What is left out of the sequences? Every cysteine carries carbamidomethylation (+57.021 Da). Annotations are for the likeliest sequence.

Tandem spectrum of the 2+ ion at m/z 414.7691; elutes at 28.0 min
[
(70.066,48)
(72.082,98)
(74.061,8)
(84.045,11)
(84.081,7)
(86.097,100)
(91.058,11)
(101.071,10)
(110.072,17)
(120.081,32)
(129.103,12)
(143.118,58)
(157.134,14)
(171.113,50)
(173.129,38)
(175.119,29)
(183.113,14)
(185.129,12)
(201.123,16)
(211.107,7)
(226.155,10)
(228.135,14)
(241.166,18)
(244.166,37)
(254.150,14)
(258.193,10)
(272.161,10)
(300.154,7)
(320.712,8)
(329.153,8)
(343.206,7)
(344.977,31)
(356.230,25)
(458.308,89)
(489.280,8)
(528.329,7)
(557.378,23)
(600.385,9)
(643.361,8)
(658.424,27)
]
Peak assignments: y1+ = 175.119 | y4+ = 458.308 | y5+ = 557.378 | b2+ = 201.123 | b3+ = 272.161 | b2-H2O+ = 183.113 | b3-H2O+ = 254.150 | a2+ = 173.129 | a3+ = 244.166 | internal-AV-CO = 143.118 | internal-LA-CO = 157.134 | internal-AV = 171.113 | internal-LA = 185.129 | imm(V) = 72.082 | imm(L/I) = 86.097
Potential peptides:
1) SLAVLVAR (0.95)
Mods: none; Formula: C37H69N11O10; Calculated monoisotopic mass: 827.5229 Da; Precursor mass error: +0.9 ppm; Intensity explained: 62%; Bonds covered: 4 of 7; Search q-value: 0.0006; Protein's organism: Frankia alni; Measured neutral mass: 827.524 Da; Order not shown by the fragments: S1-L2, L5-A7

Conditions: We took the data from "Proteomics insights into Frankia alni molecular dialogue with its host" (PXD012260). The biological source of the sample is Frankia alni ACN14a. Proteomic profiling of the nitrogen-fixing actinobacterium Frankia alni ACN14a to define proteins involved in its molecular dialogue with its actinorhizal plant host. Experimental condition: strain: ACN14a. Enzymatic digestion was performed using trypsin. MS used: Q Exactive.